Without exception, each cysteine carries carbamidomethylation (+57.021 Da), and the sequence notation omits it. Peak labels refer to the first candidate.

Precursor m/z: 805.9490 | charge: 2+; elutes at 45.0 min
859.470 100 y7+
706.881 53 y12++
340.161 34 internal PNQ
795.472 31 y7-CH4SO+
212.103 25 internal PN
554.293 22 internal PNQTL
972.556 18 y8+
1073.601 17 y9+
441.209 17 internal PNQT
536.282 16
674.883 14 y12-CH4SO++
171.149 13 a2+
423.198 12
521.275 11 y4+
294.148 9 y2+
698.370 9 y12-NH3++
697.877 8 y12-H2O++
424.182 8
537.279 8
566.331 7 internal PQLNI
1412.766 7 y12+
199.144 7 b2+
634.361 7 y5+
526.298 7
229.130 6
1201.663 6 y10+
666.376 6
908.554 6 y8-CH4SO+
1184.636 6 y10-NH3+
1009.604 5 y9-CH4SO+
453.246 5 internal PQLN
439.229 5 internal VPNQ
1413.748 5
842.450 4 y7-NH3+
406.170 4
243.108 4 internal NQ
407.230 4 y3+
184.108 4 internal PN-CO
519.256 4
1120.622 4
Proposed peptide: VVPNQTLPQLNIM(+15.99)K (confidence 0.99)
Calculated mass: 1609.8862 Da
Protein match: Inositol polyphosphate 5-phosphatase OCRL (OCRL, Q01968)
Position in protein: 400-413
Organism: Homo sapiens

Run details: The material is from Homo sapiens. Fragmentation: HCD.